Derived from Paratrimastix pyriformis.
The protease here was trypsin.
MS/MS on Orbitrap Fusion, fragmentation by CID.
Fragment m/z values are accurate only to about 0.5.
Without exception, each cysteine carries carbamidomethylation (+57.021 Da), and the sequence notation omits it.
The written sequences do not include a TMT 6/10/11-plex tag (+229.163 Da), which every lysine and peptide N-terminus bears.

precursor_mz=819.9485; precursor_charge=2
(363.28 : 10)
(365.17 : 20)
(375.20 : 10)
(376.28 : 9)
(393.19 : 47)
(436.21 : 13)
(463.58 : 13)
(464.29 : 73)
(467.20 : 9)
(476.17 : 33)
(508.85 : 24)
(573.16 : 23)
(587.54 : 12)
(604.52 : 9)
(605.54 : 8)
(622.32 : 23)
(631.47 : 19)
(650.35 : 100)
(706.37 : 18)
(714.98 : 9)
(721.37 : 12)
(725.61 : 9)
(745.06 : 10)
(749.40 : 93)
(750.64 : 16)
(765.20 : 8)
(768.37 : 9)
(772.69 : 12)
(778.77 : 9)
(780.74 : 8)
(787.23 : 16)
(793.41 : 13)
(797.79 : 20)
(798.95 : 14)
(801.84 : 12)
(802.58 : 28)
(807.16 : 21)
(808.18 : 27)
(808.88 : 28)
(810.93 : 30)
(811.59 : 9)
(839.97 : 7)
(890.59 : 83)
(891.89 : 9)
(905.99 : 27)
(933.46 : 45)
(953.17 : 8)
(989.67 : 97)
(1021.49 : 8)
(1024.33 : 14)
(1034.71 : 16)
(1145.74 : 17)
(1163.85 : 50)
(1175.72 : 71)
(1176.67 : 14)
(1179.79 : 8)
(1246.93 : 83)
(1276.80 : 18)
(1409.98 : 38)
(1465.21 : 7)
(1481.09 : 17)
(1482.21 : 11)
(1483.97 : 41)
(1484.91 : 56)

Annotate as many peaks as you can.
y3 = 363.28; a1 = 365.17; b1 = 393.19; a2 = 436.21; b2 = 464.29; y4 = 476.17; a3 = 622.32; b3 = 650.35; y6 = 706.37; a4 = 721.37; b4 = 749.40; b5-H2O or y7-NH3 = 802.58; p-H2O 2+ = 810.93; y8 = 890.59; b6 = 933.46; y9 = 989.67; b7 = 1034.71; b8-H2O = 1145.74; b8 = 1163.85; y10 = 1175.72; y10 iso1 = 1176.67; y11 = 1246.93; b9 = 1276.80

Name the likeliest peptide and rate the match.
YAWVALTELMGR
Probability correct: 99%
Other contenders: nothing close

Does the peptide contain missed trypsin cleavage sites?
Count: 0.

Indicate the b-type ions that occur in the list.
b1, b2, b3, b4, b6, b7, b8 and b9.